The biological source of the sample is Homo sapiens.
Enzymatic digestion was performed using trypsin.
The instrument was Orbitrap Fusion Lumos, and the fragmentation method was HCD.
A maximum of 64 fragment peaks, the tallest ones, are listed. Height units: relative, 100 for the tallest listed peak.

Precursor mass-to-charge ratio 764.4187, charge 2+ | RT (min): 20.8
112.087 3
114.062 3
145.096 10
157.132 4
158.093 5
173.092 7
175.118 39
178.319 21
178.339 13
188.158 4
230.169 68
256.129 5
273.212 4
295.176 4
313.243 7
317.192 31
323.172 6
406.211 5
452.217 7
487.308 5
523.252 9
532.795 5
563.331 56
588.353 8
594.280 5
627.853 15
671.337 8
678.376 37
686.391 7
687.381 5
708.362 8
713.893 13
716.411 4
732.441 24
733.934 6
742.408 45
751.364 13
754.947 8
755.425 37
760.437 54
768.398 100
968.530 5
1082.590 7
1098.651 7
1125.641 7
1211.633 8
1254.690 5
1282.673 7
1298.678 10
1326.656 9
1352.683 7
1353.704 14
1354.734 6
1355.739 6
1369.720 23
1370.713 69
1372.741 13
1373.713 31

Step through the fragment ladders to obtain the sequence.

The 2+ precursor ion, m/z 764.4187, has neutral mass 1526.823 Da.

y-ion series, C-terminus onward, starting at 19.018 (water plus a proton):
y1 175.118: +156.100 = R
y3 317.192: +142.074 = possibly A + A
y(n) 671.337: +354.145 = a gap, not read here
y(n) 768.398: +97.061 = P
y(n) 1125.641: +357.243 = K(+229.16)
y(n) 1254.690: +129.049 = E
y(n) 1355.739: +101.049 = T
Step from the last y ion to MH+: 172.09 = a gap, perhaps A + T

Beginning at a proton (1.007), read the b ions from the N-terminus:
b2 173.092: +172.085 = a gap, perhaps A + T
b(n) 760.437: +587.345 = a gap, not read here
b(n) 1082.590: +322.153 = a gap, not read here
b(n) 1211.633: +129.043 = E
b(n) 1282.673: +71.040 = A
b(n) 1353.704: +71.031 = A
The last b ion falls 156.12 short of MH+ minus water, which corresponds to R

Given the precursor mass, the b ion at 1082.590 and the y ion at 671.337 break bonds that are 225.09 apart: a gap, not read here

Together the steps give [172.085]TEK[TMT6plex]P[225.09]EAAR, with each open stretch written as its mass.

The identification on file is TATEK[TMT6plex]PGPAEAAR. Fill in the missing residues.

TA accounts for the 172.085 gap (calc. 172.085).
GPA accounts for the 225.09 gap (calc. 225.111).
Total: 1526.826 Da calculated, 1526.823 Da from the precursor.

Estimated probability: 99%
Peak identities:
| m/z | ion |
|---|---|
| 112.09 | imm R-NH3 |
| 145.10 | a(2) |
| 158.09 | y(1)-NH3 |
| 173.09 | b(2) |
| 175.12 | y(1) |
| 230.17 | cleaved tag |
| 256.13 | b(3)-H2O |
| 317.19 | y(3) |
| 323.17 | internal-PGPA |
| 487.31 | internal-EK[TMT6plex] |
| 523.25 | internal-PGPAEA |
| 532.80 | b(9)-H2O 2+ |
| 563.33 | y(9) 2+ |
| 588.35 | internal-TEK[TMT6plex] |
| 627.85 | y(10) 2+ |
| 671.34 | y(7) |
| 678.38 | y(11) 2+ |
| 713.89 | y(12) 2+ |
| 732.44 | a(5) |
| 751.36 | y(8)-NH3 |
| 755.43 | p-H2O 2+ |
| 760.44 | b(5) |
| 768.40 | y(8) |
| 1082.59 | b(9) |
| 1125.64 | y(9) |
| 1211.63 | b(10) |
| 1254.69 | y(10) |
| 1282.67 | b(11) |
| 1353.70 | b(12) |
| 1355.74 | y(11) |